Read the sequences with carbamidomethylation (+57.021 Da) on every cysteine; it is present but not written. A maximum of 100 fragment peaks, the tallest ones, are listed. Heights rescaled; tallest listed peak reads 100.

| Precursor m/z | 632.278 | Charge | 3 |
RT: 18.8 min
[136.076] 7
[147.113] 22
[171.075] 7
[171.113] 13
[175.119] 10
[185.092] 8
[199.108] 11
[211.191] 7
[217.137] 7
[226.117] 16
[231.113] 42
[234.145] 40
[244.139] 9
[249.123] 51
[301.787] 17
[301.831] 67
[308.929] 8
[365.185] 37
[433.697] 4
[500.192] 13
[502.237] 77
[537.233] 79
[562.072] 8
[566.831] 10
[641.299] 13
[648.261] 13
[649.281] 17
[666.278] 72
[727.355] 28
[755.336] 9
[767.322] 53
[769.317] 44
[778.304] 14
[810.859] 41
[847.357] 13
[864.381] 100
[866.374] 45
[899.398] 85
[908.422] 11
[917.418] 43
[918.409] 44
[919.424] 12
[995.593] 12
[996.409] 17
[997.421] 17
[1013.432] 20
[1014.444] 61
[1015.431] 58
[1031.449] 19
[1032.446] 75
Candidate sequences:
#1 EFSRPQGDNPTEGDMSK (confidence 99%)
Formula: C77H119N23O31S; Intensity explained: 57%; Source protein: Uncharacterized protein (SMACR_03887, A0A8S8ZSC4); Protein positions: 117-133; Observed mass: 1893.812 Da; Order not shown by the fragments: E1-D8, G13-D14
Peaks accounted for: y1 at 147.113, y2 at 234.145, y3 at 365.185, y5 at 537.233, y6 at 666.278, y7 at 767.322, y8 at 864.381, b8 at 917.418, b9 at 1031.449, y6-H2O at 648.261, y8-NH3 at 847.357, b4-H2O at 502.237, b6-H2O at 727.355, b8-H2O at 899.398, b9-H2O at 1013.432, b9-NH3 at 1014.444, a2 at 249.123, internal-PT-CO at 171.113, internal-PT at 199.108, internal-PQ at 226.117, internal-SR at 244.139

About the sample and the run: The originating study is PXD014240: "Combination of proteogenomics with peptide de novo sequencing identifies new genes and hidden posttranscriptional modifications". Sample: Sordaria macrospora. Sample conditions: strain: R19027 (wild type); genotype: wild type; genome: PRJNA391581; material: mycelium; time: 7 days; medium: BMM liquid medium; method: trypsin digestion, pH 8. The digesting enzyme was trypsin.